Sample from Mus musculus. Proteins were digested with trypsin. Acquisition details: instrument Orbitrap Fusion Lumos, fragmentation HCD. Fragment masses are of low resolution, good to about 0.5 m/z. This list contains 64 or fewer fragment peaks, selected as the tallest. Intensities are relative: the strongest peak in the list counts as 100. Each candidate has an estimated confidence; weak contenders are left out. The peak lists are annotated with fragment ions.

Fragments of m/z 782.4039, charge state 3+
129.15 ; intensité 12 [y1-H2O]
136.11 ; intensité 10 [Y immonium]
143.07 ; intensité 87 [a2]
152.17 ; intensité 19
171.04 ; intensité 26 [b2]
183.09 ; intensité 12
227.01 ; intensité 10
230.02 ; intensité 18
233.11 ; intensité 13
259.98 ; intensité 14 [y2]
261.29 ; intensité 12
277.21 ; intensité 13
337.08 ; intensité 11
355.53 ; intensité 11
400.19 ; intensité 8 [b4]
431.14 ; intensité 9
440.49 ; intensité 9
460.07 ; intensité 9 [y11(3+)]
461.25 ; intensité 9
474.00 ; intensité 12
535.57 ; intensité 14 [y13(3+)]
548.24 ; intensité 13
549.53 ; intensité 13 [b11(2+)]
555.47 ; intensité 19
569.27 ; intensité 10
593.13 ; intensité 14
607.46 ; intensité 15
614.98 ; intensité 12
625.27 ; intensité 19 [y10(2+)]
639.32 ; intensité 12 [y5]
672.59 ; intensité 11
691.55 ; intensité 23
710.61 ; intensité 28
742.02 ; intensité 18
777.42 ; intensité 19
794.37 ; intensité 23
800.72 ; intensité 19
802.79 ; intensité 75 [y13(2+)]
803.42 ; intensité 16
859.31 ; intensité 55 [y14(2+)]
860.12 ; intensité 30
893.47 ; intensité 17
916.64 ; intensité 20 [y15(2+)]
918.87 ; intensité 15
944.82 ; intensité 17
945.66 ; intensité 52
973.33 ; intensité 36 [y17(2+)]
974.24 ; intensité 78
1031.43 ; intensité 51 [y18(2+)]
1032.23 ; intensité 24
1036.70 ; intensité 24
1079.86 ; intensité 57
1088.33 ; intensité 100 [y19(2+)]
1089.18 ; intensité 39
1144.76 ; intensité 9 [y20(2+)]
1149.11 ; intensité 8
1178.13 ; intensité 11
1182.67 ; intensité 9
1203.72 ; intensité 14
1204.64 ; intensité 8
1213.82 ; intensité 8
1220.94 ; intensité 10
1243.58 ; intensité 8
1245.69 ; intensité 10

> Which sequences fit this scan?
GINDGGDLPEELLRNLYESIK [99%]

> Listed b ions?
b2, b4 and b11.

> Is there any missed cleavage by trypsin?
1, C-terminal to R14.

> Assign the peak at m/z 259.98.
That peak, m/z 259.98, is y2: the last 2 residues (IK), charge 1+.

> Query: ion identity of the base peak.
m/z 1088.33 corresponds to y19(2+), i.e. the last 19 residues (NDGGDLPEELLRNLYESIK), charge 2+.